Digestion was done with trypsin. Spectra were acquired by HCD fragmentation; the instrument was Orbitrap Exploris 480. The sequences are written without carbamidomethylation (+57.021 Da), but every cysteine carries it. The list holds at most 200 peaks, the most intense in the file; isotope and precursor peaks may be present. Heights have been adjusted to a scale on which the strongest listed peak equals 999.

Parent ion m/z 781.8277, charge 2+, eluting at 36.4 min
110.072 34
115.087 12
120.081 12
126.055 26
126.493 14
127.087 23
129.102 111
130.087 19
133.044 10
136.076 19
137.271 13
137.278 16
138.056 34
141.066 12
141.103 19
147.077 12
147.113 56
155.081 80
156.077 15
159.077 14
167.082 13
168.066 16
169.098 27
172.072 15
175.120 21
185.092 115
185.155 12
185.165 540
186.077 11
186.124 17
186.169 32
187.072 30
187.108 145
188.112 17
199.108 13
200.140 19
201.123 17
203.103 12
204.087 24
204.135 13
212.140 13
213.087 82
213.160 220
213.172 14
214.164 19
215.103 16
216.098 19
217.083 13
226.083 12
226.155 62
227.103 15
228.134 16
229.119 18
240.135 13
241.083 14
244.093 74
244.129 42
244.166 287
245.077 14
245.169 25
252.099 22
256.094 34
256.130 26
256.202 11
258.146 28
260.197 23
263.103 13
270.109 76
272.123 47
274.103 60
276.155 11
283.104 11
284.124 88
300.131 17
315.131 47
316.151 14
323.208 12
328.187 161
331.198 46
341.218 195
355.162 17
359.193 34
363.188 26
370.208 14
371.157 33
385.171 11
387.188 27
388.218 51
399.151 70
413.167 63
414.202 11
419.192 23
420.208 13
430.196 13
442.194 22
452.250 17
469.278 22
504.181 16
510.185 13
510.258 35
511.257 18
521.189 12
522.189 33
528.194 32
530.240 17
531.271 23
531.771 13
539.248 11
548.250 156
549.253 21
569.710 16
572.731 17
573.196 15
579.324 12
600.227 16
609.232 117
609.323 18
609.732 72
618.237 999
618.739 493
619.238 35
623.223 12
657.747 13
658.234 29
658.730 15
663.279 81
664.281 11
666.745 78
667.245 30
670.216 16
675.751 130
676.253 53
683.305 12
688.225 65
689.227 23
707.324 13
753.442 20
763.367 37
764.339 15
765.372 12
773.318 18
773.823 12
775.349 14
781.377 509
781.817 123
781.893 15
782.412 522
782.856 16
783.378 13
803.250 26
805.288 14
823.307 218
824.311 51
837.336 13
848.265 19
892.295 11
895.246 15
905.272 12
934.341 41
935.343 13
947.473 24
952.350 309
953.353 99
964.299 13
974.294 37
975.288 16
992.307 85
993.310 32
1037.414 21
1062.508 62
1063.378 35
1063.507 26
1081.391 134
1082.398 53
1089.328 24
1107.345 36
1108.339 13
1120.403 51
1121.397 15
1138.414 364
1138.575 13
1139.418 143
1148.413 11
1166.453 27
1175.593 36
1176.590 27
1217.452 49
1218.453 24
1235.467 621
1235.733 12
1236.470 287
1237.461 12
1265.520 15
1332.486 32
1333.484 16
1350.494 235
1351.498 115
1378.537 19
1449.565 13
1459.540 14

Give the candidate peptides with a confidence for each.
LVDPGEECDCGSPK, 0.99

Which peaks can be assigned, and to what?
127.087 int PG-CO, 129.102 y1-H2O, 130.087 y1-NH3, 133.044 immonium C(cam), 147.113 y1, 155.081 int PG, 159.077 int GE-CO, 167.082 int SP-H2O, 185.092 int SP, 185.165 a2, 186.169 a2 M+1, 187.072 int GE, 187.108 int VD-CO, 188.112 int VD-CO M+1, 213.087 int DP, 213.160 b2, 214.164 b2 M+1, 215.103 int VD, 226.155 y2-H2O, 244.166 y2, 245.169 y2 M+1, 270.109 int DPG, 284.124 int PGE, 328.187 b3, 331.198 y3, 370.208 y4-H2O, 388.218 y4, 399.151 int DPGE, 413.167 int PGEE, 530.240 y5-H2O, 548.250 y5, 549.253 y5 M+1, 569.710 y10 2+, 573.196 int PGEEC, 609.232 y11-H2O 2+, 609.732 y11-H2O 2+ M+1, 618.237 y11 2+, 618.739 y11 2+ M+1, 619.238 y11 2+ M+2, 663.279 y6, 664.281 y6 M+1, 666.745 y12-H2O 2+, 667.245 y12-H2O 2+ M+1, 675.751 y12 2+, 676.253 y12 2+ M+1, 688.225 int PGEECD, 689.227 int PGEECD M+1, 773.318 p-NH3 2+, 773.823 p-NH3 2+ M+1, 823.307 y7, 824.311 y7 M+1, 934.341 y8-H2O, 935.343 y8-H2O M+1, 952.350 y8, 953.353 y8 M+1, 1063.378 y9-H2O, 1081.391 y9, 1082.398 y9 M+1, 1120.403 y10-H2O, 1121.397 y10-H2O M+1, 1138.414 y10, 1139.418 y10 M+1, 1217.452 y11-H2O, 1218.453 y11-H2O M+1, 1235.467 y11, 1236.470 y11 M+1, 1332.486 y12-H2O, 1333.484 y12-H2O M+1, 1350.494 y12, 1351.498 y12 M+1, 1449.565 y13